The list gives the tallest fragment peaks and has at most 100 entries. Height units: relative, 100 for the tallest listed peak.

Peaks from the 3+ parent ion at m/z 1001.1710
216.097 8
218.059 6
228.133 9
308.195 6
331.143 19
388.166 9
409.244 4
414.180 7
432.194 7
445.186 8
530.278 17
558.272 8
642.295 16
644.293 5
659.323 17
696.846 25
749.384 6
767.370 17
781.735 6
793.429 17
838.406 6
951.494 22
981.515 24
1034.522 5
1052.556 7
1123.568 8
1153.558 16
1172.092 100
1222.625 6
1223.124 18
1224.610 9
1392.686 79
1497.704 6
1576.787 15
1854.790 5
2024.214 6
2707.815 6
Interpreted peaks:
- int C(+57.02)G, 218.059
- b_2, 228.133
- int PPI, 308.195
- int IC(+57.02)G, 331.143
- b_3, 388.166
- int LTPP, 409.244
- int C(+57.02)GLT, 432.194
- b_4, 445.186
- a_5, 530.278
- b_5, 558.272
- b_6-NH3, 642.295
- b_6, 659.323
- y_14 2+, 696.846
- y_7, 793.429
- y_9, 981.515
- y_22 2+, 1123.568
- y_11, 1153.558
- y_23 2+, 1172.092
- y_24 2+, 1222.625
- y_24 2+ 13C, 1223.124
- y_12, 1224.610
- y_14, 1392.686
- y_16, 1576.787
Best candidate: NIC(+57.02)GLTPPITGWDALPAAGDTSPEAHLAR
Probability: 0.90
Matched intensity: 80% | Cleavages seen: 12 of 28 | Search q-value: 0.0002 | Species: Nematostella vectensis | Precursor neutral mass: 3000.491 Da

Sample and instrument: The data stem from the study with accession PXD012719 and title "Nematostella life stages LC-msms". The sample material stems from Nematostella vectensis. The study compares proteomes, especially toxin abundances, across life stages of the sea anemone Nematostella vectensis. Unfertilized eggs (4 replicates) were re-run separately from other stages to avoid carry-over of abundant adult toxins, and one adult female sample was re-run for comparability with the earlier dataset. Peptides were produced with trypsin as the protease. Instrument: Q Exactive (fragmentation by HCD).